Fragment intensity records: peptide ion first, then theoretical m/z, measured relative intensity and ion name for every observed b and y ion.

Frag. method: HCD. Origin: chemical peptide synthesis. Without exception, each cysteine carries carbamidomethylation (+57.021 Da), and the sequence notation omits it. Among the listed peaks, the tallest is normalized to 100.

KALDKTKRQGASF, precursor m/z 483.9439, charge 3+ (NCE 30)
166.086 36 y1
200.139 3 b2
253.118 18 y2
428.250 8 b4
447.743 3 y8 2+
511.791 23 y9 2+
556.345 2 b5
563.838 2 b10 2+
569.304 10 y10 2+
599.357 20 b11 2+
625.846 43 y11 2+
642.873 25 b12 2+
661.365 100 y12 2+
665.337 5 y6
793.432 3 y7
894.479 3 y8

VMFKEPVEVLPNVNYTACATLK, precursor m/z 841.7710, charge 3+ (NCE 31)
147.113 21 y1
231.116 45 b2
260.197 19 y2
361.245 20 y3
366.691 4 b6 2+
378.185 14 b3
416.225 3 b7 2+
432.282 17 y4
480.747 21 b8 2+
506.280 16 b4
530.281 19 b9 2+
592.312 45 y5
635.322 63 b5
663.349 54 y6
676.337 65 y12 2+
692.371 2 b12 2+
732.375 17 b6
732.879 6 y13 2+
741.905 3 b13 2+
764.397 87 y7
782.414 11 y14 2+
831.443 27 b7
927.460 59 y8
960.486 100 b8
966.500 2 b17 2+
1009.517 3 y18 2+
1041.503 92 y9
1059.554 72 b9
1073.564 11 y19 2+
1140.572 33 y10
1172.638 38 b10
1254.615 22 y11
1351.667 96 y12

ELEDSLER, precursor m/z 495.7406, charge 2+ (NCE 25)
175.119 21 y1
243.134 21 b2
252.642 3 y4 2+
304.162 45 y2
372.177 2 b3
374.677 10 y6 2+
417.246 31 y3
431.219 5 y7 2+
504.278 56 y4
619.305 100 y5
748.347 88 y6
861.431 4 y7

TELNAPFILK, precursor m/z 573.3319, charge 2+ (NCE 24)
147.113 7 y1
231.098 100 b2
260.197 9 y2
344.182 18 b3
373.281 3 y3
458.225 5 b4
458.287 14 y8 2+
520.349 1 y4
522.808 2 y9 2+
529.262 7 b5
617.402 34 y5
688.439 28 y6
802.482 61 y7
886.467 3 b8
915.566 99 y8
999.551 1 b9
1044.609 2 y9

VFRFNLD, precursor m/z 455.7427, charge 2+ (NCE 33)
134.045 16 y1
247.129 6 y2
332.682 3 b5 2+
403.245 8 b3
550.314 6 b4
664.341 100 y5
777.441 6 b6
811.410 31 y6

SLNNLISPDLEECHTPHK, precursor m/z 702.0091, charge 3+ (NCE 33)
147.113 10 y1
201.123 49 b2
284.172 15 y2
315.166 11 b3
381.224 52 y3
429.209 19 b4
482.272 15 y4
542.293 20 b5
575.769 22 y9 2+
619.331 9 y5
633.283 13 y10 2+
681.809 100 y11 2+
725.325 86 y12 2+
779.362 17 y6
781.867 28 y13 2+
838.409 8 y14 2+
895.431 2 y15 2+
908.404 24 y7
1037.447 20 y8
1150.531 11 y9
1265.558 9 y10
1362.611 23 y11
1449.643 14 y12